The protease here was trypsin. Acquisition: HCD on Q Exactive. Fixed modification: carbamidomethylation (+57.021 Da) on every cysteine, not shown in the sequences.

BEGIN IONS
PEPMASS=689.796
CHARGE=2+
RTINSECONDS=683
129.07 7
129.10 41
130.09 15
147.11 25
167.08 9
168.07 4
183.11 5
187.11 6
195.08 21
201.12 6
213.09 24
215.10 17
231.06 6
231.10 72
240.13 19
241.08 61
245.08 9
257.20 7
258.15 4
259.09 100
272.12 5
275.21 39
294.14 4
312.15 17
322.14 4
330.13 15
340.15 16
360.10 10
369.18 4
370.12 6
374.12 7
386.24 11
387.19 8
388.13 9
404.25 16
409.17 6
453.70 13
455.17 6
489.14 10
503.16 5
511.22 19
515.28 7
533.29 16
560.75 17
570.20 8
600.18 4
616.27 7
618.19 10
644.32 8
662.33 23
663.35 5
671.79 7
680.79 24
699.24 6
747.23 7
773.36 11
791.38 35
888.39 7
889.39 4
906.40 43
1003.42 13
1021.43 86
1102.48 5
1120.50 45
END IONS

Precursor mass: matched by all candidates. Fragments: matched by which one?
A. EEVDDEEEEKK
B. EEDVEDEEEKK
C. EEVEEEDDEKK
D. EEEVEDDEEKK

A.

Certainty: 99%
Fragment matches: 147.11 = y1 | 275.21 = y2 | 404.25 = y3 | 533.29 = y4 | 662.33 = y5 | 791.38 = y6 | 906.40 = y7 | 453.70 = y7^2 | 1021.43 = y8 | 511.22 = y8^2 | 1120.50 = y9 | 560.75 = y9^2 | 259.09 = b2 | 129.10 = y1-H2O | 130.09 = y1-NH3 | 257.20 = y2-H2O | 386.24 = y3-H2O | 515.28 = y4-H2O | 644.32 = y5-H2O | 773.36 = y6-H2O | 387.19 = y6-H2O^2 | 888.39 = y7-H2O | 1003.42 = y8-H2O | 1102.48 = y9-H2O | 616.27 = y10-H2O^2 | 241.08 = b2-H2O | 340.15 = b3-H2O | 455.17 = b4-H2O | 570.20 = b5-H2O | 699.24 = b6-H2O | 231.10 = a2 | 680.79 = p-H2O^2 | 187.11 = int. VD-CO | 215.10 = int. VD | 231.06 = int. DD | 240.13 = int. EK-H2O | 245.08 = int. DE | 258.15 = int. EK | 330.13 = int. VDD | 360.10 = int. DDE | 370.12 = int. EEE-H2O | 374.12 = int. DEE | 388.13 = int. EEE | 489.14 = int. DDEE | 503.16 = int. DEEE